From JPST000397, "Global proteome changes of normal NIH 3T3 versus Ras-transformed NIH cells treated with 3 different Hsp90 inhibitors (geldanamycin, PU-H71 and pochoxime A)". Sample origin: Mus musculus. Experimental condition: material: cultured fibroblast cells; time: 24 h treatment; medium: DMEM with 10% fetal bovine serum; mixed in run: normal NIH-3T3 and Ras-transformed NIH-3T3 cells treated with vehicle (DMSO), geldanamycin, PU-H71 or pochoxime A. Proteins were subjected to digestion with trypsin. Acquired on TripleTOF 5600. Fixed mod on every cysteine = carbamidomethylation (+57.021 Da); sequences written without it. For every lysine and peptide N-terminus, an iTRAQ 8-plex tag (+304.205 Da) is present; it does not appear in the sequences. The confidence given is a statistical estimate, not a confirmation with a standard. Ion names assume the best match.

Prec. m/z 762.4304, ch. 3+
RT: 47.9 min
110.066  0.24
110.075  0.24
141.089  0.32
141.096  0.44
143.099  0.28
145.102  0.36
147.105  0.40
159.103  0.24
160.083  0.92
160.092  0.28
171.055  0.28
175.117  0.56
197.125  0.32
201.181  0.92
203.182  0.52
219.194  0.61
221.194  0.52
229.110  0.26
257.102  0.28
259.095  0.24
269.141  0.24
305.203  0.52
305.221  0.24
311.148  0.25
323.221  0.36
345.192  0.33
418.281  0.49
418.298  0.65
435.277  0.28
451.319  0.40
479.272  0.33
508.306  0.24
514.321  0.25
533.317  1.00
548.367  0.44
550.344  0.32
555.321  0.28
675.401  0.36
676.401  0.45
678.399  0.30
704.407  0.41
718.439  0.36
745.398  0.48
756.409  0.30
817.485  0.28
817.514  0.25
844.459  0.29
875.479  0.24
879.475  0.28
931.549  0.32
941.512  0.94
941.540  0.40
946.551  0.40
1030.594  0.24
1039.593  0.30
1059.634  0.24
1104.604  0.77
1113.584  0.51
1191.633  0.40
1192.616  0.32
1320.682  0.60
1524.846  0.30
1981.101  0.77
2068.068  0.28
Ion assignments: y_1 175.117 | b_1 418.298 | y_3 435.277 | b_2 533.317 | y_5 745.398 | y_6 844.459 | y_7 941.512 | y_8 1104.604 | y_9 1191.633 | y_10 1320.682
Candidate: LDKESYPVFYLFR, near certain, 99%
Modifications: only the fixed ones
Chemical formula: C96[13C]14H165N23[15N]2O27
Precursor error: -1.0 ppm
Share of listed intensity explained: 23%
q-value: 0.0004
Source protein: Endoplasmic reticulum resident protein 29 (Erp29, P57759)
Stretches of unproven order: F9-Y10, L11-F12